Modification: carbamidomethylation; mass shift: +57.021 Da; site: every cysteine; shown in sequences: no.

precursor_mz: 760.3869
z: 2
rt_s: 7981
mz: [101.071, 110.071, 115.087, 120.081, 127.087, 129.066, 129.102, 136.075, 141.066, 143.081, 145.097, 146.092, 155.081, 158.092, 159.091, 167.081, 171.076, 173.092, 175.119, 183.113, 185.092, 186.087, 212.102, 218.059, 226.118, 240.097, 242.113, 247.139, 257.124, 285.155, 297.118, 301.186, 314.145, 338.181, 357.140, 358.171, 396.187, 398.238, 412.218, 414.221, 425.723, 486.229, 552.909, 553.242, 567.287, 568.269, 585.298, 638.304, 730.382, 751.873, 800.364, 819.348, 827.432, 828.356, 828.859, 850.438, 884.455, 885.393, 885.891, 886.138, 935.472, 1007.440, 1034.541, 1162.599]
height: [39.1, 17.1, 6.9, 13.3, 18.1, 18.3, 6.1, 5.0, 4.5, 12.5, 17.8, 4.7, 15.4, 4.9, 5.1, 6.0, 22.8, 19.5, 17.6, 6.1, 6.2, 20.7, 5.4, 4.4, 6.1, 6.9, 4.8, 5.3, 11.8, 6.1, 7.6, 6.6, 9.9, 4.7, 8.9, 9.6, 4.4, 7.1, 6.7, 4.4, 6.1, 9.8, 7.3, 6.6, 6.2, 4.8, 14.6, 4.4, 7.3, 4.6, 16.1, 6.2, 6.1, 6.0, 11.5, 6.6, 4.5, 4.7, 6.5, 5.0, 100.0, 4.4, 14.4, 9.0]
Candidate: TAGQQVPSLNWYR - 99%
Modified residues: none | Calculated monoisotopic mass: 1518.7579 Da | Cleavages seen: 7 of 12 | From protein: Prion-like-, putative (Bma-ketn-1, A0A4E9FQM8) | Position in protein: 672-684 | Organism: Brugia malayi | Order not shown by the fragments: T1-A2, G3-Q4, P7-L9, N10-W11
Peaks accounted for:
935.472: y7
101.071: Imm-Q
186.087: internal-GQ
173.092: b2
129.066: internal-AG
145.097: a2
175.119: y1
155.081: b2-H2O
585.298: b6
1034.541: y8
257.124: internal-QQ
314.145: internal-GQQ
486.229: b5
358.171: b4
1162.599: y9
412.218: internal-QVPS
185.092: internal-PS
567.287: b6-H2O
167.081: internal-PS-H2O
212.102: b3-H2O
159.091: Imm-W
136.075: Imm-Y
158.092: y1-NH3
568.269: b6-NH3
338.181: y2
751.873: parent-NH3^2
638.304: y4

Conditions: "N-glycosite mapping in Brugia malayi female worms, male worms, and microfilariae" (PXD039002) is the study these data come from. The biological source of the sample is Brugia malayi. Experimental condition: material: whole worms; time: adult male; treatment: PNGase F deglycosylation in 18O water; extract: total tryptic peptides (no enrichment). Proteolytic enzyme: trypsin. Data acquired on Q Exactive.